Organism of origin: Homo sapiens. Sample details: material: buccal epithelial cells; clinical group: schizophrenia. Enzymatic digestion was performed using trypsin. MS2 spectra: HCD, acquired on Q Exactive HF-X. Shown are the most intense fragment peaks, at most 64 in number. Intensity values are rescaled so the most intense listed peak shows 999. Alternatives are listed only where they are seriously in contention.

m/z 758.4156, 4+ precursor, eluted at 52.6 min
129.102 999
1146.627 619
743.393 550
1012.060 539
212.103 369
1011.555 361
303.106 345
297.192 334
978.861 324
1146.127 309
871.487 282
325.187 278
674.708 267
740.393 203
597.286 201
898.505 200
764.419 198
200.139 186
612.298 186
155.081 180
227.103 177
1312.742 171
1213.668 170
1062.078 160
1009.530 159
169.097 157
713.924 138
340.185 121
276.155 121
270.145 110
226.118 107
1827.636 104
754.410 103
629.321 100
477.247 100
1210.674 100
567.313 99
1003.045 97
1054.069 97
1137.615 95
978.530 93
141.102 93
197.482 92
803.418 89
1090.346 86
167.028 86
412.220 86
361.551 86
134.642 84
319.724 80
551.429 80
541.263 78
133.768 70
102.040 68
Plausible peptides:
1. PGGLSEAKPATPEIQEIVDKVKPQLEEK (very high)
PTMs: none
Elemental formula: C134H224N34O45
Calculated mass: 3029.6285 Da
Share of listed intensity explained: 78%
Bond coverage: 16 of 27
Source protein: Cystatin-A (CSTA, P01040)
Taxon: Homo sapiens
Measured neutral mass: 3029.633 Da
Termini: one end was not made by the enzyme
Order taken from the database: P9-A10, P12-E13, I14-I17, D19-V21, P23-E26, E27-K28
Fragment assignments: 129.102 y1-H2O, 141.102 internal PA-CO, 155.081 b2, 169.097 internal PA, 200.139 internal AK, 212.103 b3, 226.118 internal PQ, 227.103 internal PE, 270.145 internal PAT, 276.155 y2, 297.192 a4, 325.187 b4, 340.185 internal PEI, 412.220 b5, 541.263 b6, 597.286 internal PEIQE, 612.298 b7, 674.708 y17+++, 740.393 b8, 743.393 y6, 764.419 y20+++, 871.487 y7, 898.505 y15++, 978.530 y27+++, 1003.045 y17-NH3++, 1009.530 b11, 1011.555 y17++, 1012.060 y17++ M+1, 1062.078 y18++, 1137.615 y20-NH3++, 1146.127 y20++, 1146.627 y20++ M+1, 1213.668 y10, 1312.742 y11